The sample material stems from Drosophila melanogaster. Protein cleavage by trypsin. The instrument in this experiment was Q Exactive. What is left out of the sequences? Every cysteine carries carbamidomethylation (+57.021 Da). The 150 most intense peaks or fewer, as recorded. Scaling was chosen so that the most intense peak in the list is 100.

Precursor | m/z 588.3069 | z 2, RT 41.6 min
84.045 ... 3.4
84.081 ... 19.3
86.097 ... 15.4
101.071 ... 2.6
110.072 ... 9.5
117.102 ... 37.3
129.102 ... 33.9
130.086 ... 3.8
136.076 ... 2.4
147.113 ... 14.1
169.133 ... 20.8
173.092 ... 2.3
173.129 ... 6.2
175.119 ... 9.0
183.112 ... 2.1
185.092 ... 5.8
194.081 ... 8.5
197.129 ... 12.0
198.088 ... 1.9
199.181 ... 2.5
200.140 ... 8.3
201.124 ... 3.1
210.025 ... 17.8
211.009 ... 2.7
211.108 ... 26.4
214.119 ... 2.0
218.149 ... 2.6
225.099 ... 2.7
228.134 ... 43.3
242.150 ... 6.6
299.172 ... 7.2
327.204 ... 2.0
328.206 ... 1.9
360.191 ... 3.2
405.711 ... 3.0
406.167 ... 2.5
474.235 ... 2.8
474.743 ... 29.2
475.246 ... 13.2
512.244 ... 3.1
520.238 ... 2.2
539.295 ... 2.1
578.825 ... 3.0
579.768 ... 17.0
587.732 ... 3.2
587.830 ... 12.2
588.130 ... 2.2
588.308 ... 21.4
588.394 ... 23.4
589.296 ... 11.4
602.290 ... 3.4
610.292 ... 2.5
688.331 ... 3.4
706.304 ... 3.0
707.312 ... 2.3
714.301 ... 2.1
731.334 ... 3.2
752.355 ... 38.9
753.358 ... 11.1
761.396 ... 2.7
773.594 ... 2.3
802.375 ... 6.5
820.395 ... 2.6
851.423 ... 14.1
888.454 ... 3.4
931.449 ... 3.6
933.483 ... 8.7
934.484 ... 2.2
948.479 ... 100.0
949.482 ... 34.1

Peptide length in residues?
Length: 10 residues.

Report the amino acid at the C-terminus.
Residue: lysine (K).

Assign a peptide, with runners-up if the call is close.
VQPVYNQEAK
Confidence: 99%

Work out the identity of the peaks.
147.113 y1, 218.149 y2, 752.355 y6, 851.423 y7, 948.479 y8, 474.743 y8(2+), 228.134 b2, 129.102 y1-H2O, 130.086 y1-NH3, 201.124 y2-NH3, 931.449 y8-NH3, 211.108 b2-NH3, 200.140 a2, 588.308 precursor(2+), 169.133 int PV-CO, 197.129 int PV, 360.191 int PVY, 474.235 int PVYN, 602.290 int PVYNQ, 731.334 int PVYNQE, 84.045 imm(E-H2O), 84.081 imm(K-NH3), 101.071 imm(Q), 136.076 imm(Y), 475.246 y8(2+) isotope, 753.358 y6 isotope, 949.482 y8 isotope

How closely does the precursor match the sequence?
The calculated m/z is 588.3064, so the error is +0.9 ppm.

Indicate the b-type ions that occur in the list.
b2.

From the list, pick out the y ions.
y1, y2, y6, y7 and y8.